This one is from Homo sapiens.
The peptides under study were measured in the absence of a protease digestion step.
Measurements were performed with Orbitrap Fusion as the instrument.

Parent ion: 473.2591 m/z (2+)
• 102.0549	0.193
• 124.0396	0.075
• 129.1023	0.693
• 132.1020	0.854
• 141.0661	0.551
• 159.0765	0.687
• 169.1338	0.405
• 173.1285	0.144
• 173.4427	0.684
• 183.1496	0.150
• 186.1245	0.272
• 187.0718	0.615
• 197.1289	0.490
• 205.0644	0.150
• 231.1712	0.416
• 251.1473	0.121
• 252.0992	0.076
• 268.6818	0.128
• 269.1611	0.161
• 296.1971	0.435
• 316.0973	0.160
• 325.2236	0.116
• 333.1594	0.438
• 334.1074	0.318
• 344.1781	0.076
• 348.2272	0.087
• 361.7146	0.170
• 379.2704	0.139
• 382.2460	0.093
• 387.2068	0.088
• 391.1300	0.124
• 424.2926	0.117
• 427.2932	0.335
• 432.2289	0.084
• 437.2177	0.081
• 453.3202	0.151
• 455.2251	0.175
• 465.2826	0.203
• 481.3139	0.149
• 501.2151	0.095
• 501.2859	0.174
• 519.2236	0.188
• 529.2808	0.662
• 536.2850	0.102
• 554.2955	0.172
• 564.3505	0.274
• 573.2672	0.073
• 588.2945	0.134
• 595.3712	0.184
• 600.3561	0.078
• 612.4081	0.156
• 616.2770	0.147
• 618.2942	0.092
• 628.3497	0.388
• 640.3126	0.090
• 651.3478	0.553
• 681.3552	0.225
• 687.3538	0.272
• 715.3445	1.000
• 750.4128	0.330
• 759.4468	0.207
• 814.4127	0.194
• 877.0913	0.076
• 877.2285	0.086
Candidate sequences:
1. GEM(+15.99)GKPVVI, 99%
Elemental formula: C41H72N10O13S; Explained intensity: 50%; Cleavages seen: 7 of 8; Residues the ladder does not order: G1-E2
Assigned peaks:
• 102.0549	0.193 <imm. E>
• 124.0396	0.075 <?>
• 129.1023	0.693 <?>
• 132.1020	0.854 <y1>
• 141.0661	0.551 <?>
• 159.0765	0.687 <a2>
• 169.1338	0.405 <?>
• 173.1285	0.144 <?>
• 173.4427	0.684 <?>
• 183.1496	0.150 <?>
• 186.1245	0.272 <?>
• 187.0718	0.615 <b2>
• 197.1289	0.490 <?>
• 205.0644	0.150 <?>
• 231.1712	0.416 <y2>
• 251.1473	0.121 <?>
• 252.0992	0.076 <?>
• 268.6818	0.128 <?>
• 269.1611	0.161 <?>
• 296.1971	0.435 <internal PVV>
• 316.0973	0.160 <b3-H2O>
• 325.2236	0.116 <internal KPV>
• 333.1594	0.438 <internal M(+15.99)GK>
• 334.1074	0.318 <b3>
• 344.1781	0.076 <?>
• 348.2272	0.087 <?>
• 361.7146	0.170 <?>
• 379.2704	0.139 <?>
• 382.2460	0.093 <internal GKPV>
• 387.2068	0.088 <?>
• 391.1300	0.124 <b4>
• 424.2926	0.117 <internal KPVV>
• 427.2932	0.335 <y4>
• 432.2289	0.084 <?>
• 437.2177	0.081 <?>
• 453.3202	0.151 <?>
• 455.2251	0.175 <b5-CH4SO>
• 465.2826	0.203 <?>
• 481.3139	0.149 <?>
• 501.2151	0.095 <b5-H2O>
• 501.2859	0.174 <?>
• 519.2236	0.188 <b5>
• 529.2808	0.662 <?>
• 536.2850	0.102 <?>
• 554.2955	0.172 <?>
• 564.3505	0.274 <?>
• 573.2672	0.073 <?>
• 588.2945	0.134 <?>
• 595.3712	0.184 <?>
• 600.3561	0.078 <?>
• 612.4081	0.156 <y6>
• 616.2770	0.147 <b6>
• 618.2942	0.092 <?>
• 628.3497	0.388 <?>
• 640.3126	0.090 <?>
• 651.3478	0.553 <b7-CH4SO>
• 681.3552	0.225 <?>
• 687.3538	0.272 <a7>
• 715.3445	1.000 <b7>
• 750.4128	0.330 <b8-CH4SO>
• 759.4468	0.207 <y7>
• 814.4127	0.194 <b8>
• 877.0913	0.076 <?>
• 877.2285	0.086 <?>